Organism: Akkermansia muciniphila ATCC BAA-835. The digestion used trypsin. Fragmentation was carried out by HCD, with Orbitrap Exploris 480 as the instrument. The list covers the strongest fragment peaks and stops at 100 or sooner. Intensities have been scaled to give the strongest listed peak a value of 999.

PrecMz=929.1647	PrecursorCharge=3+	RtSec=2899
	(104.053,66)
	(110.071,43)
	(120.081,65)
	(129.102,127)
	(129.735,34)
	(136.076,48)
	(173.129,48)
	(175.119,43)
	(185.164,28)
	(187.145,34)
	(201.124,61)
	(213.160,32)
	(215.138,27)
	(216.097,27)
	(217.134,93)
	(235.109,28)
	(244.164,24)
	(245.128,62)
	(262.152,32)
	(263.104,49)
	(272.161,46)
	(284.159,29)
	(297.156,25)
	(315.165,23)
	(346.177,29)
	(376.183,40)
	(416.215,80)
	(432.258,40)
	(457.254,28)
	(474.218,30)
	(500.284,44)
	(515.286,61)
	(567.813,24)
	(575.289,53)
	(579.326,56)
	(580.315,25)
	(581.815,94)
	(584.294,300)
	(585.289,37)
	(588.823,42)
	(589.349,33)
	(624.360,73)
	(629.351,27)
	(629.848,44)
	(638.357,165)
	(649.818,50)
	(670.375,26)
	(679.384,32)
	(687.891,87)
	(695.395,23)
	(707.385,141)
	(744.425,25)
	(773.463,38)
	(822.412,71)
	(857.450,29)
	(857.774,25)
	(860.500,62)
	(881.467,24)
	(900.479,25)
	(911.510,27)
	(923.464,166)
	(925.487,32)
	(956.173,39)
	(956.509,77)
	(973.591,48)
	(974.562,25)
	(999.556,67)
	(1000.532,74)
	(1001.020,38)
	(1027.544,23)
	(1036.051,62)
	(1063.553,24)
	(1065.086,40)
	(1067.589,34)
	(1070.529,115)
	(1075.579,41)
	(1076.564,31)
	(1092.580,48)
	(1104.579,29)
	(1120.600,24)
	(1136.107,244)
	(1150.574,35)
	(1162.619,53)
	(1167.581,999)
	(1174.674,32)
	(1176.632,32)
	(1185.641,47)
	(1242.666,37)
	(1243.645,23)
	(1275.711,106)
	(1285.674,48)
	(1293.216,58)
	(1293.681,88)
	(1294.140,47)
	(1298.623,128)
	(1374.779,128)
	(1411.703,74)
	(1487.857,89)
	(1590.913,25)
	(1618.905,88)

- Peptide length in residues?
  Peptide length = 25 residues.

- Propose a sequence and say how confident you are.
  - VTTNVSLAGRYLVLMPFTDQFGISR (prob. 0.99)

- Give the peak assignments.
  Imm-M at 104.05 | Imm-F at 120.08 | Imm-Y at 136.08 | a2 at 173.13 | y1 at 175.12 | int. LV-CO at 185.16 | b2 at 201.12 | int. LV at 213.16 | int. TN at 216.10 | y2-NH3 at 245.13 | y2 at 262.15 | int. SLA at 272.16 | b3-H2O at 284.16 | int. TNV-H2O at 297.16 | int. TNV at 315.17 | int. PFT at 346.18 | b4 at 416.22 | y4 at 432.26 | b10^2+ at 500.28 | b5 at 515.29 | y10-H2O^2+ at 575.29 | y5 at 579.33 | b11^2+ at 581.82 | y10^2+ at 584.29 | b6-NH3 at 585.29 | b12-H2O^2+ at 629.35 | b12-NH3^2+ at 629.85 | b12^2+ at 638.36 | y11^2+ at 649.82 | b13-NH3^2+ at 679.38 | b13^2+ at 687.89 | y6 at 707.39 | y7 at 822.41 | y8 at 923.46 | b10 at 999.56 | y17^2+ at 1000.53 | y18^2+ at 1036.05 | y9 at 1070.53 | y19^2+ at 1092.58 | y20^2+ at 1136.11 | b11 at 1162.62 | y10 at 1167.58 | y21-H2O^2+ at 1176.63 | y21^2+ at 1185.64 | y22^2+ at 1242.67 | b12 at 1275.71 | y11 at 1298.62 | b13 at 1374.78 | y12 at 1411.70 | b14 at 1487.86 | a15 at 1590.91 | b15 at 1618.91

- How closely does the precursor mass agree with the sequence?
  Calculated m/z: 929.1617; error: +3.2 ppm.

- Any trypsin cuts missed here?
  Yes, 1: after R10.

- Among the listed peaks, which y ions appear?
  y1, y2, y4, y5, y6, y7, y8, y9, y10, y11, y12, y17, y18, y19, y20, y21 and y22.